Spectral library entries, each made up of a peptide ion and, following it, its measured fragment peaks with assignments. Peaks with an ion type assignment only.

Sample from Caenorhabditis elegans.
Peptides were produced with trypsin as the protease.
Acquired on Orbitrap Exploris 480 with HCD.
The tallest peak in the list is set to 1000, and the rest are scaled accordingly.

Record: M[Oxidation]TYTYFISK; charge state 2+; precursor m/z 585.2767
```
120.08: 540 = F immonium
129.10: 389 = y1-H2O
130.09: 203 = y1-NH3
136.07: 1000 = Y immonium
147.11: 236 = y1
221.09: 135 = a2
234.14: 252 = y2
249.09: 173 = b2
347.23: 152 = y3
494.30: 212 = y4
502.75: 208 = y8-H2O 2+
758.40: 222 = y6
921.47: 218 = y7
```
Chance of being right: 0.90

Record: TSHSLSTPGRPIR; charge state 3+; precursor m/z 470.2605
```
161.09: 96 = a2
175.12: 126 = y1
189.09: 64 = b2
308.13: 66 = b3-H2O
326.15: 50 = b3
339.71: 39 = y6-NH3 2+
348.22: 45 = y6 2+
385.25: 40 = y3
398.74: 36 = y7 2+
407.56: 723 = y11 3+
413.18: 34 = b4
436.57: 181 = y12 3+
442.25: 124 = y8 2+
464.25: 85 = precursor-H2O 3+
498.80: 266 = y9 2+
542.31: 1000 = y10 2+
601.84: 47 = y11-H2O 2+
610.84: 205 = y11 2+
654.36: 60 = y12 2+
678.40: 69 = y6-NH3
```
Chance of being right: 0.99

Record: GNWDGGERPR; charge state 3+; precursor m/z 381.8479
```
144.08: 37 = a2
155.04: 159 = b2-NH3
159.09: 314 = W immonium
172.07: 123 = b2
175.12: 87 = y1
214.64: 43 = y3 2+
272.17: 87 = y2
307.67: 36 = y5 2+
336.18: 1000 = y6 2+
341.12: 41 = b3-NH3
376.17: 155 = precursor-NH3 3+
385.19: 50 = y7-NH3 2+
393.69: 686 = y7 2+
411.25: 56 = y3-NH3
478.22: 85 = y8-NH3 2+
486.73: 767 = y8 2+
535.24: 217 = y9-NH3 2+
540.29: 40 = y4-NH3
597.30: 34 = y5-NH3
671.35: 46 = y6
769.35: 45 = y7-NH3
786.38: 30 = y7
```
Chance of being right: 0.99

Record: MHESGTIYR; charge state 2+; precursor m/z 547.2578
```
175.12: 121 = y1
241.11: 99 = a2
267.11: 101 = internal HE
269.11: 667 = b2
398.15: 151 = b3
451.26: 41 = y3
481.74: 546 = y8 2+
609.33: 101 = y5
696.37: 471 = y6
807.39: 79 = y7-H2O
825.41: 1000 = y7
962.47: 123 = y8
```
Chance of being right: 0.99

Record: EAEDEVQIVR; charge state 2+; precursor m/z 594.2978
```
157.11: 88 = y1-H2O
158.09: 138 = y1-NH3
173.09: 88 = a2
175.12: 1000 = y1
183.08: 71 = b2-H2O
201.08: 57 = b2
274.19: 78 = y2
515.33: 153 = y4
614.40: 125 = y5
743.44: 103 = y6
858.46: 156 = y7
969.49: 51 = y8-H2O
987.51: 116 = y8
1058.56: 47 = y9
```
Chance of being right: 0.99